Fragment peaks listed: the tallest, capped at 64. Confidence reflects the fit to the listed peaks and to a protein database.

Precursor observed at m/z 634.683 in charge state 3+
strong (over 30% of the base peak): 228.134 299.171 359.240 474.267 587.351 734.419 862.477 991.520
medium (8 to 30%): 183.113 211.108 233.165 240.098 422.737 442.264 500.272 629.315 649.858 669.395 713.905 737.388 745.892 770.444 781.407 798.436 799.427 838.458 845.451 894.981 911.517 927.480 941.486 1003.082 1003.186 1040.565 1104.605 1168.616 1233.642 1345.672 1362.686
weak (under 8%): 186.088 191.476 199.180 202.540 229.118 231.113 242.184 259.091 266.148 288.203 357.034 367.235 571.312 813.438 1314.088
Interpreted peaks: {"internal NA": 186.088, "b2-17": 211.108, "b2": 228.134, "internal ID": 229.118, "internal LK": 242.184, "internal EE": 259.091, "y2": 288.203, "b3": 299.171, "y3": 359.240, "y7-18^2": 422.737, "internal ALKE": 442.264, "y4": 474.267, "internal LKEE": 500.272, "y5": 587.351, "b6": 669.395, "y6": 734.419, "y12-17^2": 737.388, "y12^2": 745.892, "a7": 770.444, "b7-17": 781.407, "b7": 798.436, "y7-17": 845.451, "y7": 862.477, "y15^2": 894.981, "b8": 911.517, "y8": 991.520, "b9": 1040.565, "y9": 1104.605, "b10": 1168.616, "y10": 1233.642, "y11-17": 1345.672, "y11": 1362.686}
Rank 1: INALKEELEQFIDAIR, probability 99%
Elemental formula: C85H140N22O27
Theoretical neutral mass: 1901.0258 Da
Source protein: Oxidoreductase, Gfo/Idh/MocA family (CT0991, Q8KDQ4)
Position in protein: 295-310
Measured neutral mass: 1901.027 Da
Residues whose order the peaks leave open: I15-R16

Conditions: The sample under study is from Chlorobaculum tepidum TLS. Recorded for this sample: material: whole cell lysate; time: 40 hours post incubation. Digestion protease: trypsin. The data were collected using HCD fragmentation.